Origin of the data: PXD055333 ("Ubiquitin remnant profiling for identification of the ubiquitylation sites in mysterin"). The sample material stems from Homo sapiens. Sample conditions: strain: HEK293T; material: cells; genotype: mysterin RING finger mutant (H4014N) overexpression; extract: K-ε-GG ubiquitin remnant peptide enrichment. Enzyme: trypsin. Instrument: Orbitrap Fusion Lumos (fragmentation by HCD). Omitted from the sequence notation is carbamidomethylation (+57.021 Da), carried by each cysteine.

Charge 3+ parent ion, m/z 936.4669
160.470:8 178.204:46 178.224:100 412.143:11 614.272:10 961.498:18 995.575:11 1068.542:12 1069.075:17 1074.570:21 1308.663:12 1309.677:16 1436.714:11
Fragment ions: 961.50 y8, 1074.57 y9 +L, 1308.66 y11 +SF, 1436.71 y12 +Q, 1068.54 y17^2, 412.14 b4-H2O, 1309.68 y11 isotope
Top hit: ENADLEWTAVK(+114.04)QSFLTEVEQLSR, probability 60%; or other, probability 40%
Neutral mass: 2806.379 Da